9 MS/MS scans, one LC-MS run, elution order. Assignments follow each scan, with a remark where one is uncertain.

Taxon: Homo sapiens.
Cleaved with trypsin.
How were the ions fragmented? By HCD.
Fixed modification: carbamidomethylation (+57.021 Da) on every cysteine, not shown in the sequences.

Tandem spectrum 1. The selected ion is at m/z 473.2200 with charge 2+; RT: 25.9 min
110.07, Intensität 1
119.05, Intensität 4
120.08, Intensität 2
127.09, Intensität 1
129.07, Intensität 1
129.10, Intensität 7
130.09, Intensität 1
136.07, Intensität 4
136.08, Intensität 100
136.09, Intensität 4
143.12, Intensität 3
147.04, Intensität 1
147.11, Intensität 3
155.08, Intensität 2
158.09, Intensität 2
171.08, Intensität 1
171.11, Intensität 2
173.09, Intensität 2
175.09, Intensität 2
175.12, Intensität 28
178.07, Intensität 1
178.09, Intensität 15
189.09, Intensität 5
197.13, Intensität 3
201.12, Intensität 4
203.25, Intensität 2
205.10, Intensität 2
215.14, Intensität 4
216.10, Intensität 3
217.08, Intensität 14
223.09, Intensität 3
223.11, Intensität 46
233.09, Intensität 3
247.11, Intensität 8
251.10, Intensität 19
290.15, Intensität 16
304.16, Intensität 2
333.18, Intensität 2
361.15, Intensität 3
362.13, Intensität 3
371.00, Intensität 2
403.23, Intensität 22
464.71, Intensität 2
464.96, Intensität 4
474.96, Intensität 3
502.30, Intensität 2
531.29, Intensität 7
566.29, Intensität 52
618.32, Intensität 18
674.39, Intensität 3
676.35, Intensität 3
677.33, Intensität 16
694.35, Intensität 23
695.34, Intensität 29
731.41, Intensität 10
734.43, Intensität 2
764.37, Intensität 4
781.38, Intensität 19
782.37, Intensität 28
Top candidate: YSQYLDR via the M+1 peak (confidence 60%); or YSQ[Deamidated]YLDR (confidence 30%)
Either deamidation, or the instrument picked a heavier isotope.
Protein's organism: Homo sapiens
Precursor neutral mass: 944.425 Da (M+1 peak)
Peak identities for the leading candidate: immonium Y 136.08, y4 566.29, a2 223.11, y1 175.12, y5 694.35, y3 403.23, y6 781.38, b2 251.10, y5-NH3 677.33, y2 290.15, int. SQ 216.10, b2-H2O 233.09, b3-H2O 361.15, b3-NH3 362.13, y1-NH3 158.09

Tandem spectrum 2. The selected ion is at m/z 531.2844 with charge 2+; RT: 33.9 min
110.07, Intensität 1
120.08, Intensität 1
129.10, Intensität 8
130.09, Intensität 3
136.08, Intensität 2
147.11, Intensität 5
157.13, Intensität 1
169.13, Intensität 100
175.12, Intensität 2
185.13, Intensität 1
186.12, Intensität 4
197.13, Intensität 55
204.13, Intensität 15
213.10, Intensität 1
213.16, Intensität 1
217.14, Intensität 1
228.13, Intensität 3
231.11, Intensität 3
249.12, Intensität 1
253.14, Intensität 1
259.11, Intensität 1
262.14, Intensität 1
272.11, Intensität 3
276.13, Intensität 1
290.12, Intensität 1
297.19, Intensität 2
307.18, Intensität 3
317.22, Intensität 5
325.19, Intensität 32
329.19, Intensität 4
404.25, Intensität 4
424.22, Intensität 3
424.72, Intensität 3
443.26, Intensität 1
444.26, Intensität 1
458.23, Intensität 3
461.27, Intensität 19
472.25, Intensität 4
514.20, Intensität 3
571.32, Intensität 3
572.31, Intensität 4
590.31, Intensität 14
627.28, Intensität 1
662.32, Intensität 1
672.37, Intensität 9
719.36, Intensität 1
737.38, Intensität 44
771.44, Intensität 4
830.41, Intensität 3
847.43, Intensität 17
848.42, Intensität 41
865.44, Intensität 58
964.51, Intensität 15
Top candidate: PVQFEGSLGK (confidence 99%)
Modified residues: none
Molecular formula: C48H76N12O15
Monoisotopic mass: 1060.5553 Da
Cleavages seen: 9 of 9
Protein's organism: Homo sapiens
Precursor neutral mass: 1060.554 Da
Peak identities: a2 169.13, y8 865.44, b2 197.13, y7 737.38, y8-NH3 848.42, b3 325.19, y5 461.27, y8-H2O 847.43, y9 964.51, y2 204.13, y6 590.31, y1-H2O 129.10, y3 317.22, y1 147.11, y4 404.25, y2-H2O 186.12, b4 472.25, y1-NH3 130.09, int. VQ 228.13, b3-H2O 307.18, y8-H2O²⁺+i 424.72, y8-H2O²⁺ 424.22, a3 297.19, a4 444.26, int. QF 276.13, immonium F 120.08, y5-H2O 443.26

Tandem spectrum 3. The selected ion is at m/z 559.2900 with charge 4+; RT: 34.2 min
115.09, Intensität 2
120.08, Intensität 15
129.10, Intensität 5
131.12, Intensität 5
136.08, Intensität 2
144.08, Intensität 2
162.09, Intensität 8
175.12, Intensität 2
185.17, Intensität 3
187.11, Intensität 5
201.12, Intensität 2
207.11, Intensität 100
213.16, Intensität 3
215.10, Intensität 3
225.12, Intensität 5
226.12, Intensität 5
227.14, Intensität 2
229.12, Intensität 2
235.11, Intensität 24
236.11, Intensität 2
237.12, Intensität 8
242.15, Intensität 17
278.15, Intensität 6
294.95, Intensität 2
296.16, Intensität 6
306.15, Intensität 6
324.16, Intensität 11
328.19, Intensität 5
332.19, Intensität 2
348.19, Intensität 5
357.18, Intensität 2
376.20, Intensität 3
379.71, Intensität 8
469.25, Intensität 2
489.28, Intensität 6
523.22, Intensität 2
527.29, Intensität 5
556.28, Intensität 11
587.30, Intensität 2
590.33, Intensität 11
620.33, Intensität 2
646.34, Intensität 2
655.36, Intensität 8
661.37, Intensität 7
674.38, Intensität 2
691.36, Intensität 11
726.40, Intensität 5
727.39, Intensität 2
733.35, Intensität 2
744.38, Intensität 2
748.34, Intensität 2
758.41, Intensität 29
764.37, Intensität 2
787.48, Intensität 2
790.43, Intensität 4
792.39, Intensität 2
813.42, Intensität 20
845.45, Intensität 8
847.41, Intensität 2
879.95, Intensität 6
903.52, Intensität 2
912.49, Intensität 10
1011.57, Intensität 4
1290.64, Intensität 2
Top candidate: SFLQPHSSNPQVVSAVSHQGK (confidence 99%)
Modified residues: none
Molecular formula: C97H152N30O31
Monoisotopic mass: 2233.1240 Da
Cleavages seen: 11 of 20
Protein's organism: Homo sapiens
Precursor neutral mass: 2233.131 Da
Peak identities: a2 207.11, b2 235.11, y8 813.42, int. LQ 242.15, immonium F 120.08, y5 556.28, y9 912.49, y6 655.36, y17²⁺ 879.95, y1-H2O 129.10, y7 726.40, y2-NH3 187.11, int. QP 226.12, b3 348.19, y10 1011.57, y4 469.25, y3 332.19, b2+i 236.11

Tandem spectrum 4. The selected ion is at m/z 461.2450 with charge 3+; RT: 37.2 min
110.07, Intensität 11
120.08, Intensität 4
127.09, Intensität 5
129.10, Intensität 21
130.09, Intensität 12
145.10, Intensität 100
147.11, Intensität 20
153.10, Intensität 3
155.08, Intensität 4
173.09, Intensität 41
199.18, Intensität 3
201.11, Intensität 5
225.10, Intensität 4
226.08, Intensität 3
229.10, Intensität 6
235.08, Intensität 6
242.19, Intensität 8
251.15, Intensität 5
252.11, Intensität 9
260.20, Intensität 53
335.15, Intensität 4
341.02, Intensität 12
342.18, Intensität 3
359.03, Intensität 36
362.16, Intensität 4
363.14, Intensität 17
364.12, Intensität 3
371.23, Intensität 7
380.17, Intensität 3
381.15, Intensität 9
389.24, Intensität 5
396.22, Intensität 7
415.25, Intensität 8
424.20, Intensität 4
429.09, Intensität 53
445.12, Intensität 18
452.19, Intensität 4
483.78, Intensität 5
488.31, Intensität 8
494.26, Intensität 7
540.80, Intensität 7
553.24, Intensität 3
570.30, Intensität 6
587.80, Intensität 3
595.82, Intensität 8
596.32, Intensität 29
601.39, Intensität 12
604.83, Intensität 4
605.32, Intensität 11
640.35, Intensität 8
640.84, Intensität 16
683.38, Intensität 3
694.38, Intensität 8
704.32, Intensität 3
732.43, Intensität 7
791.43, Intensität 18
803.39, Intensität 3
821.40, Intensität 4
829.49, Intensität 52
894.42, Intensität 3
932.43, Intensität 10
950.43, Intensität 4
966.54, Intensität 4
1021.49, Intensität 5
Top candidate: TAQ[Deamidated]NHPMLVELK (confidence 80%); or TAQN[Deamidated]HPMLVELK (confidence 5%)
The site of the modification is ambiguous.
Protein's organism: Homo sapiens
Precursor neutral mass: 1380.713 Da
Peak identities for the leading candidate: a2 145.10, y2 260.20, y7 829.49, b2 173.09, y10-H2O²⁺ 596.32, y1-H2O 129.10, y1 147.11, y11²⁺ 640.84, y1-NH3 130.09, y5 601.39, immonium H 110.07, y10²⁺ 605.32, int. Q[Deamidated]NH 381.15, int. NH 252.11, y4 488.31, y7²⁺ 415.25, y2-H2O 242.19, y3-H2O 371.23, y9²⁺ 540.80, y6 732.43, int. PM 229.10, int. PMLVE 570.30, y3 389.24, int. PM-CO 201.11, y8²⁺ 483.78, y8 966.54, b2-H2O 155.08, int. AQ[Deamidated]NH 452.19, int. PMLVEL 683.38, b5 553.24, b8 894.42, int. PML 342.18

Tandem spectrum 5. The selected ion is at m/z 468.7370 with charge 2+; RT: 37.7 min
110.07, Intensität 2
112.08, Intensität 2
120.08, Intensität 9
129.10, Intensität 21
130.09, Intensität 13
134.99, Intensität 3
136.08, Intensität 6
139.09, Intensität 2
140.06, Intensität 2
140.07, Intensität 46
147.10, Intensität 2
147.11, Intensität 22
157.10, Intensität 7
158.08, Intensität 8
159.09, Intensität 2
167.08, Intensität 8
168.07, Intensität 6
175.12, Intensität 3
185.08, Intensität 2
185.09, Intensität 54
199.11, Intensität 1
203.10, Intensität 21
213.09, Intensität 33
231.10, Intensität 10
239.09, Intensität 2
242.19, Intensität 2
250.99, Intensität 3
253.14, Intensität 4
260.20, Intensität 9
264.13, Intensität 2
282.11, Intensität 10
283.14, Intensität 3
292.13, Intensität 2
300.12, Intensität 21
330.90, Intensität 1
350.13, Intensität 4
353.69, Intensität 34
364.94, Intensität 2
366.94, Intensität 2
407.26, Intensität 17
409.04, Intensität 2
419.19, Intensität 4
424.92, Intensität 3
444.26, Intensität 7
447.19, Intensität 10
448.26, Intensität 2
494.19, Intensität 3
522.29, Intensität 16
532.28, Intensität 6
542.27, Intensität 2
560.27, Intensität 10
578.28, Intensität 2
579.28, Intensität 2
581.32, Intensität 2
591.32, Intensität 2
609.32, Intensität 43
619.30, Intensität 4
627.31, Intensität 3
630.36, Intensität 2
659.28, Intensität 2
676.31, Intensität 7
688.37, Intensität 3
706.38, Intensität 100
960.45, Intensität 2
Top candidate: Q[Deamidated]TPSDFLK (confidence 99%)
Modified residues: deamidation on Q1
Molecular formula: C42H65N9O15
Monoisotopic mass: 935.4600 Da
Cleavages seen: 6 of 7
Protein's organism: Homo sapiens
Precursor neutral mass: 935.459 Da
Peak identities: y6 706.38, int. PS 185.09, y5 609.32, y6²⁺ 353.69, b2-H2O 213.09, y1 147.11, int. PSD 300.12, y1-H2O 129.10, a2 203.10, y3 407.26, y4 522.29, y1-NH3 130.09, int. PSD-H2O 282.11, b2 231.10, int. PSDFL 560.27, int. PSDF 447.19, immonium F 120.08, y2 260.20, int. PS-H2O 167.08, int. PS-CO 157.10, int. SDF 350.13, y6-H2O 688.37, y5-H2O 591.32, y2-H2O 242.19, int. TP 199.11

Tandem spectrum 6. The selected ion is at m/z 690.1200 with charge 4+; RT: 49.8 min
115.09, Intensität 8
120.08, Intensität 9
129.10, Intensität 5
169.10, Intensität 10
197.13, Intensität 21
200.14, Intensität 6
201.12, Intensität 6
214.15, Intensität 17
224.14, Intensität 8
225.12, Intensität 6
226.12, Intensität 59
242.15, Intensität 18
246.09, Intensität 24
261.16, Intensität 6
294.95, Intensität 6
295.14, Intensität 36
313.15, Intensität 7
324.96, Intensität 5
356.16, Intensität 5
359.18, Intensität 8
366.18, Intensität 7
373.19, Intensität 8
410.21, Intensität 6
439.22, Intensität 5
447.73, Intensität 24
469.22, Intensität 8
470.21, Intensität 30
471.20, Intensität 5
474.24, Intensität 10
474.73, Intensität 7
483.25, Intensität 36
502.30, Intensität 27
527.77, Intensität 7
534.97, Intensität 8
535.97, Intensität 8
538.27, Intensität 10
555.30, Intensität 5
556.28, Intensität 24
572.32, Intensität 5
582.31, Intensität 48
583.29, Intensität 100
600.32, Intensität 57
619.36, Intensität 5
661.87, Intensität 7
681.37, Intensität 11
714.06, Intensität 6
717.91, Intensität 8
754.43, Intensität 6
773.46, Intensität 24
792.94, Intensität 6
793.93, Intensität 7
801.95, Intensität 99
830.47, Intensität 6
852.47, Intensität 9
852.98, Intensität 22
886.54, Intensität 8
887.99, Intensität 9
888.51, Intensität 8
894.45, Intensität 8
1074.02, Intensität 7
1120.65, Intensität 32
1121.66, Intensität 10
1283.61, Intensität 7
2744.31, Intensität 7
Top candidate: QLMNLPQSAATPALSNPHLTAVLQNK (confidence 90%)
Modified residues: none
Molecular formula: C120H201N35O37S
Monoisotopic mass: 2756.4643 Da
Cleavages seen: 12 of 25
Protein's organism: Homo sapiens
Precursor neutral mass: 2756.451 Da
Peak identities: b5-NH3 583.29, y15²⁺ 801.95, int. PQ 226.12, b5 600.32, b5-H2O 582.31, int. PQS-H2O 295.14, y10 1120.65, b4-NH3 470.21, y4 502.30, y7 773.46, int. PQSAAT 556.28, int. MN 246.09, b2 242.15, a2 214.15, int. PA 169.10, y17²⁺ 887.99, y16²⁺ 852.47, y8 886.54, int. LMN 359.18, b4-H2O 469.22, y15³⁺ 534.97, b2-H2O 224.14, b8-H2O 894.45, y13²⁺ 717.91, b3 373.19, int. PQS 313.15, y2 261.16, y15-H2O²⁺ 792.94, int. LS 201.12, b2-NH3 225.12, int. PHLTAV 619.36, b3-NH3 356.16, y1-H2O 129.10, a5 572.32

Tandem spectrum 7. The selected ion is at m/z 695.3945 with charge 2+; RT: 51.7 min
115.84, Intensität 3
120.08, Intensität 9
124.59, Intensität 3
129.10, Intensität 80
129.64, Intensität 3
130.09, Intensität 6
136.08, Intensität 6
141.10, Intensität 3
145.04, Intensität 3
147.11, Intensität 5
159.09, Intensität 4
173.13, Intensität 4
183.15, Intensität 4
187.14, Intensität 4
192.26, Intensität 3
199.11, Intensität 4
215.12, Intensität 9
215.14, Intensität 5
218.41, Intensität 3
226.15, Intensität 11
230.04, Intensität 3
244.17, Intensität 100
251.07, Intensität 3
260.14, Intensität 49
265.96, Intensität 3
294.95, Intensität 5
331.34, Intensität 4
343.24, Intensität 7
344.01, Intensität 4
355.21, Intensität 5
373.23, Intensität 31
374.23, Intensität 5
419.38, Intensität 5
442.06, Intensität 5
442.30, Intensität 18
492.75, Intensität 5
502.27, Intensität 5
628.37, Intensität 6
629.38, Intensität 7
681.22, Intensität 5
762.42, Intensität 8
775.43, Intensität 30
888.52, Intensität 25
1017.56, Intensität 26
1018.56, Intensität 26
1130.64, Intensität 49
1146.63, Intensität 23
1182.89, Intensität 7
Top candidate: MKIELFADVVPK (confidence 99%)
Modified residues: none
Molecular formula: C65H108N14O17S
Monoisotopic mass: 1388.7738 Da
Cleavages seen: 9 of 11
Protein's organism: Homo sapiens
Precursor neutral mass: 1388.774 Da
Peak identities: y2 244.17, y1-H2O 129.10, y10 1130.64, b2 260.14, b3 373.23, y7 775.43, y9+i 1018.56, y9 1017.56, y8 888.52, b10 1146.63, y4 442.30, y2-H2O 226.15, immonium F 120.08, b6 762.42, y3 343.24, y6 628.37, y1-NH3 130.09, b3-H2O 355.21, b4 502.27, y1 147.11

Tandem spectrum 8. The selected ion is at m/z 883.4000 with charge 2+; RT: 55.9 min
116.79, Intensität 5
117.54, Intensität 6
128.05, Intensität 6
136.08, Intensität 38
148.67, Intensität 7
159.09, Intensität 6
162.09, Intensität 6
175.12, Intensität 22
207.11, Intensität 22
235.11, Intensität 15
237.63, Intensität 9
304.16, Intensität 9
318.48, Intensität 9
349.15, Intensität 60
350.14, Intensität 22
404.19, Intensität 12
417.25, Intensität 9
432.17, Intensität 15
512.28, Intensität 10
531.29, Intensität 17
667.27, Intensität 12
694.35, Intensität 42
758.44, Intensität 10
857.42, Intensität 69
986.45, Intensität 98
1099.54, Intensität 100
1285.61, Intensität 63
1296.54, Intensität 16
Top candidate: YAN[Deamidated]MWLEYYNLER (confidence 90%); or YANMWLEYYNLER via the M+1 peak (confidence 5%)
Either deamidation, or the instrument picked a heavier isotope.
Modified residues: deamidation on N3
Molecular formula: C82H112N18O24S
Monoisotopic mass: 1764.7818 Da
Cleavages seen: 11 of 12
Protein's organism: Homo sapiens
Precursor neutral mass: 1764.785 Da
Peak identities for the leading candidate: y8 1099.54, y7 986.45, y6 857.42, y9 1285.61, y5 694.35, immonium Y 136.08, a2 207.11, y1 175.12, b3 350.14, y4 531.29, b2 235.11, b5 667.27, y3 417.25, y2 304.16, immonium W 159.09

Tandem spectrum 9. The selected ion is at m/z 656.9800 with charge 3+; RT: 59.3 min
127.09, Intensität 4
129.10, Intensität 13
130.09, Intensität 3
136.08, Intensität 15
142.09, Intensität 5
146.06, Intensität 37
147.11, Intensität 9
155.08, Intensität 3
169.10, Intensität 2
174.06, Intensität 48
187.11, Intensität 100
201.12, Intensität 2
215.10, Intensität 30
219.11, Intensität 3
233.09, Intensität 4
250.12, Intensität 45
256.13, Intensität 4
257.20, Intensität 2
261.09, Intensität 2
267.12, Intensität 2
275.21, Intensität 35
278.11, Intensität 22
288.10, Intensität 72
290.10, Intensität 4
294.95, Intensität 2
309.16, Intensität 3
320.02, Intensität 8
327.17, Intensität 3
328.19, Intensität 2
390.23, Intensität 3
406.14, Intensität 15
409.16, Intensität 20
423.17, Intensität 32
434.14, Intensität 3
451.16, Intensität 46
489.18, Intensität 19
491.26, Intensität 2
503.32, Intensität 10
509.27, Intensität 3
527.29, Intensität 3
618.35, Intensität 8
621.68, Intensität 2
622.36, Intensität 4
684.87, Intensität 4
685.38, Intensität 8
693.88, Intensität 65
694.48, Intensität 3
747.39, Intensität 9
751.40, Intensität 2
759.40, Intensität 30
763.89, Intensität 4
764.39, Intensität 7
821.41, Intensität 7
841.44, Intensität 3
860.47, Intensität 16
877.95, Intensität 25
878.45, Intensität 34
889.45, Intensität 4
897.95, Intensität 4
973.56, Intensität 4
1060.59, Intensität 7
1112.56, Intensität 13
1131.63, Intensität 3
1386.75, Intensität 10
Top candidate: [Carbamyl]-MNYMPGTASLIEDIDKK (confidence 90%)
Modified residues: carbamylation on the N-terminus
Molecular formula: C84H137N21O29S2
Monoisotopic mass: 1967.9332 Da
Cleavages seen: 13 of 16
Protein's organism: Homo sapiens
Precursor neutral mass: 1967.918 Da
Peak identities: y3-NH3²⁺ 187.11, y13²⁺ 693.88, y2 275.21, y14²⁺ 759.40, int. NYM 409.16, y7 860.47, immonium Y 136.08, y1-H2O 129.10, y13 1386.75, y4 503.32, y1 147.11, y6 747.39, y5 618.35, y9 1060.59, y13-H2O²⁺ 684.87, int. PGT 256.13, y16²⁺ 897.95, y8 973.56, int. PGTA 327.17, y1-NH3 130.09, y10 1131.63, y3 390.23, int. PGTASL 527.29, y2-H2O 257.20